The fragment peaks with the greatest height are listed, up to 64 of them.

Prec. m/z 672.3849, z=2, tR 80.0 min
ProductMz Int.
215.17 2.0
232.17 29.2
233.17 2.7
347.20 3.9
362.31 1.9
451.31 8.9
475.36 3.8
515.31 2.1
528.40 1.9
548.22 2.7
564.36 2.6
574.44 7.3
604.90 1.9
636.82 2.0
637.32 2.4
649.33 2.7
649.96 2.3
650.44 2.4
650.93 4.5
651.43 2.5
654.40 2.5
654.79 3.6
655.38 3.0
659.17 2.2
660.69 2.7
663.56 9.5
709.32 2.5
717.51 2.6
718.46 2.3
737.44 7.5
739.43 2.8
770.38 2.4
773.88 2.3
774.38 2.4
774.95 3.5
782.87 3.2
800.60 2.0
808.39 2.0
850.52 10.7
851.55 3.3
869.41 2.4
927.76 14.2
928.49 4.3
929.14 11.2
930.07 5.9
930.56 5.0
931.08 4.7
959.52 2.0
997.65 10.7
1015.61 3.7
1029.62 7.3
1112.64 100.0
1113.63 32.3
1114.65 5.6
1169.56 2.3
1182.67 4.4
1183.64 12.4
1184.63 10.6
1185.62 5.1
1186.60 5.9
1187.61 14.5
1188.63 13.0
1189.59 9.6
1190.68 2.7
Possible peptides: {"[TMTpro]-GIVYIFN[Deamidated]GR": "near certain, 99%"}
Modified residues: a TMTpro tag on the N-terminus and deamidation on N7; Matched intensity: 51%; Bond coverage: 8 of 8; From protein: Integrin alpha-V (ITGAV, P06756); Organism: Homo sapiens; Neutral mass: 1342.755 Da; Stretches of unproven order: none
What each peak is:
mz,ion
1112.64,b_7
1113.63,b_7 iso1
232.17,y_2
850.52,b_5
997.65,b_6
663.56,parent-H2O^2
737.44,b_4
574.44,b_3
347.20,y_3
475.36,b_2
851.55,b_5 iso1
869.41,y_7
770.38,y_6
1169.56,b_8
215.17,y_2-NH3
362.31,b_1

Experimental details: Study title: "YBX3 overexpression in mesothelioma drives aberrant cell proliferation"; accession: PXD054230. This one is from Homo sapiens. Sample details: material: cultured cells; mixed conditions: mesothelioma patient-derived cell lines 7T, 8T, 13T and healthy primary control cells. The digest was prepared with trypsin. The peptide ions were fragmented by CID; the mass spectrometer was Orbitrap Fusion Lumos. Fragments were measured at unit resolution, so match them within 0.5 m/z.